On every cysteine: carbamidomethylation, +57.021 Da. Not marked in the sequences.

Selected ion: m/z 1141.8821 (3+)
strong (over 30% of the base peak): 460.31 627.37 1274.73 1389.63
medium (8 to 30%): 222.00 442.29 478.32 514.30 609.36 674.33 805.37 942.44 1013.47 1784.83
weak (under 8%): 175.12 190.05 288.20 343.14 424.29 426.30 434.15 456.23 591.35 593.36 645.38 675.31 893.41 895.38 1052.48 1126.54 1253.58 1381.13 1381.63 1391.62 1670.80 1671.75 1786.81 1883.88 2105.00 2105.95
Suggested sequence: FEIKKICCIGAGYVGGPTCSVIAHMCPEIR, probability 0.90
Modifications: only the fixed ones | Precursor mass error: -5.4 ppm | Species: Homo sapiens | Neutral mass: 3422.624 Da | Stretches of unproven order: F1-K5, I6-A11, G12-Y13, P17-V21, P27-E28
Annotated peaks:
y1	175.12
y2	288.20
ICC internal	434.15
y4	514.30
y5	674.33
y6	805.37
y7	942.44
y8	1013.47
y19^2	1052.48
y9	1126.54
y25-NH3^2	1381.13
y25-NH3^2 iso1	1381.63
y25^2	1389.63
y14	1670.80
y16	1784.83
y17	1883.88

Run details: The biological source of the sample is Homo sapiens. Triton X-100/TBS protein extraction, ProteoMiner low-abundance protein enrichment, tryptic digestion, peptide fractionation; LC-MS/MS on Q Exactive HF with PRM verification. Digestion: trypsin. The technique used to fragment the peptides was HCD.